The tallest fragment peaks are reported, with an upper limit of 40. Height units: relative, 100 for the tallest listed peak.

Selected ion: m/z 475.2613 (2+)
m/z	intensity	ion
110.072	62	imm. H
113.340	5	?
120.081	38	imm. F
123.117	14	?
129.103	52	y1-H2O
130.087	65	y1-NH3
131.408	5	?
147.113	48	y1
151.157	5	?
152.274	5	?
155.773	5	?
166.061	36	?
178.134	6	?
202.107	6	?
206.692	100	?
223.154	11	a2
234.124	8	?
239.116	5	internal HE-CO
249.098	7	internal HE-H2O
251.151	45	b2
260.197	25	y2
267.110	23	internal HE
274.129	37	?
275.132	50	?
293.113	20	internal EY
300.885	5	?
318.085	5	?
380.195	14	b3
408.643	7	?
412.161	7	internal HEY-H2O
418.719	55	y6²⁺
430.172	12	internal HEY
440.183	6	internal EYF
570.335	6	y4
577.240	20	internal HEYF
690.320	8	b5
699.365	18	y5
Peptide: IHEYFLK
Chance of being right: 98%
Alternatives: n/a
Modifications: none | Formula: C47H68N10O11 | Calculated monoisotopic mass: 948.5069 Da | Cleavages seen: 5 of 6 | Protein match: Pyridoxal 5'-phosphate synthase subunit PdxT (pdxT, Q8TH23) | Position in protein: 188-194 | Neutral mass: 948.508 Da | Residues whose order the peaks leave open: Y4-F5

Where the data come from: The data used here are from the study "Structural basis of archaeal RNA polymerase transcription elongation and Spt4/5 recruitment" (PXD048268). Source organism: Pyrococcus furiosus. Experimental condition: material: His-tag affinity eluate from cell lysate; genotype: His-tagged rpoD (RNA polymerase subunit D); treatment: pulldown bait: His-tagged RNA polymerase; time: 12 hours growth; medium: half-strength SME with yeast extract, peptone, pyruvate; setting: 95 °C, anaerobic. Proteins were cut into peptides with trypsin. Instrument used: Q Exactive HF.